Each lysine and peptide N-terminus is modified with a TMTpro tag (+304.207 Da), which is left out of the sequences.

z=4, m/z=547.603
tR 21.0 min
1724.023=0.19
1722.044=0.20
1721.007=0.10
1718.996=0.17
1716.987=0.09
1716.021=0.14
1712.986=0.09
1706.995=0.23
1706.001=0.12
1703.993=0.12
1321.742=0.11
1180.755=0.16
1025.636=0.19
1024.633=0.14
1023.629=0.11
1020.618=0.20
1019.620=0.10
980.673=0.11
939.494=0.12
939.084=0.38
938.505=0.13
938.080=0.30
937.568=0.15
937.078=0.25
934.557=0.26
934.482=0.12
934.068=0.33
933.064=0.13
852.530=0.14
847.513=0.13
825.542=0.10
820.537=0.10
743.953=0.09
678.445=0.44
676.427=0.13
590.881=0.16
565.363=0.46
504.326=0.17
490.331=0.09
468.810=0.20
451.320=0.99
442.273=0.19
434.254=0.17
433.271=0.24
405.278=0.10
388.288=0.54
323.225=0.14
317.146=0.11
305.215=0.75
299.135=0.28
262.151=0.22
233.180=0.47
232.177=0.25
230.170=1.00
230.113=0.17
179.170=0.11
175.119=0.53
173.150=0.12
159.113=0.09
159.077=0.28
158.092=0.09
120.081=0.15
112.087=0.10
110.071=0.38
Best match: QKAAPEAKK
Conf.: highly likely, 90%
Explained intensity: 19%
Bonds covered: 4 of 8
Source protein: Nucleolin (NCL, P19338)
Protein's organism: Homo sapiens
Explained peaks: 305.215: tag ion, 405.278: a1, 433.271: b1, 451.320: y1, 468.810: b3²⁺, 504.326: b4²⁺, 590.881: y5²⁺, 1180.755: y5

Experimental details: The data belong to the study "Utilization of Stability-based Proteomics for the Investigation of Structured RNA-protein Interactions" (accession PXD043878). The sample comes from Homo sapiens. Experimental condition: strain: LNCaP; material: nuclear lysate. Enzymatic digestion was performed using trypsin. Measured on Orbitrap Exploris 480 (HCD).